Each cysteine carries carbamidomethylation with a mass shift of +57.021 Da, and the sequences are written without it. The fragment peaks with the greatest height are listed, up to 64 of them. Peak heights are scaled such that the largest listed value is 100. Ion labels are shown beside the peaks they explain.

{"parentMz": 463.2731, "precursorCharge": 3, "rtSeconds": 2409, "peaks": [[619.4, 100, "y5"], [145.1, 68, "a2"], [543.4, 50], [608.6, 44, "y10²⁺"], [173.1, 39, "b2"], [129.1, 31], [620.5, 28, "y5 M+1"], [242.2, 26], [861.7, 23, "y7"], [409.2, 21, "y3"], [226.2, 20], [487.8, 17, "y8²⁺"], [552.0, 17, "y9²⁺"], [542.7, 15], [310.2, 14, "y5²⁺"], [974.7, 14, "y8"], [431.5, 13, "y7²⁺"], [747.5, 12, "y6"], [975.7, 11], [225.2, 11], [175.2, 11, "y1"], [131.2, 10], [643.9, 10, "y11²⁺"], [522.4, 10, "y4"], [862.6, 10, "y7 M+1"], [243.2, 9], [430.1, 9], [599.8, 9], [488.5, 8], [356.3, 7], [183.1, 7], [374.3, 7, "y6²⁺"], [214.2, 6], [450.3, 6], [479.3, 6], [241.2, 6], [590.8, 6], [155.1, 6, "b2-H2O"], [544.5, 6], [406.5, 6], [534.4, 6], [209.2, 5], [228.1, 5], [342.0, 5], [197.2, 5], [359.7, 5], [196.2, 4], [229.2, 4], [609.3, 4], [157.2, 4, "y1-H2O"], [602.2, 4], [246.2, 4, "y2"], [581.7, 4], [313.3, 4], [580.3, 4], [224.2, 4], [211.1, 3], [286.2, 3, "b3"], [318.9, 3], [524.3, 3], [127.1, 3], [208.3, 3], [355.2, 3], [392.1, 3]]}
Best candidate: TALQLNKPIYAR
Reliability: 99%
Modifications: none
Calculated monoisotopic mass: 1386.7983 Da
Precursor mass error: -0.6 ppm
Explained intensity: 57%
Bonds covered: 11 of 11
Protein match: S-adenosylmethionine synthase (metK, A9W731)
Neutral mass: 1386.797 Da
Order not fixed by the main ion series: none

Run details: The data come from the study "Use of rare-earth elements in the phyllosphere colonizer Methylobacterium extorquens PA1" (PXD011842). Organism(s): Methylorubrum extorquens PA1. Proteins were proteolysed with trypsin. Which instrument and fragmentation? Orbitrap Fusion and HCD. Fragments were measured at unit resolution, so match them within 0.5 m/z.